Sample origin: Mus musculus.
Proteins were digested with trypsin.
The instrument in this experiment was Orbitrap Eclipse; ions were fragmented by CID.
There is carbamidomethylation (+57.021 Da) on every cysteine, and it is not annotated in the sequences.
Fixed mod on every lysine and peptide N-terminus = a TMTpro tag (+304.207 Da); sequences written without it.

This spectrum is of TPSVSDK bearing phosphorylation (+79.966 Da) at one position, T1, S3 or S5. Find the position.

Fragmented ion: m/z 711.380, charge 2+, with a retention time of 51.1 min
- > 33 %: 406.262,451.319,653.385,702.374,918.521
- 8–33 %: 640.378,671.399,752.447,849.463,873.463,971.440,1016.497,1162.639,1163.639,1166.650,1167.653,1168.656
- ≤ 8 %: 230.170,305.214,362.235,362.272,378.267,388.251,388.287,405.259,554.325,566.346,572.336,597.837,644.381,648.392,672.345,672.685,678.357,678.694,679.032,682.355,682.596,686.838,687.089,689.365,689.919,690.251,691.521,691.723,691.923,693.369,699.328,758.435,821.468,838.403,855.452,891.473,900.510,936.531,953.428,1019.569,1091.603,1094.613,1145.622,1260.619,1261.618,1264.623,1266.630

Checked against b1+ at 406.262 and y6+ at 1016.497: S3 fits, no fit for T1. ion(s): y3+ at 653.385 and y4+ at 752.447 | fits: S3 | does not fit: S5. The modification is on S3: TPS[+79.9663]VSDK.

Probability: 99%
Ions assigned: 305.214: tag ion, 378.267: a1+, 406.262: b1+, 451.319: y1+, 566.346: y2+, 572.336: b3-H3PO4+, 653.385: y3+, 671.399: b4-H3PO4+, 702.374: parent-H2O++, 752.447: y4+, 758.435: b5-H3PO4+, 821.468: y5-H3PO4+, 838.403: b5-H2O+, 873.463: b6-H3PO4+, 918.521: y6-H3PO4+, 953.428: b6-H2O+, 971.440: b6+, 1016.497: y6+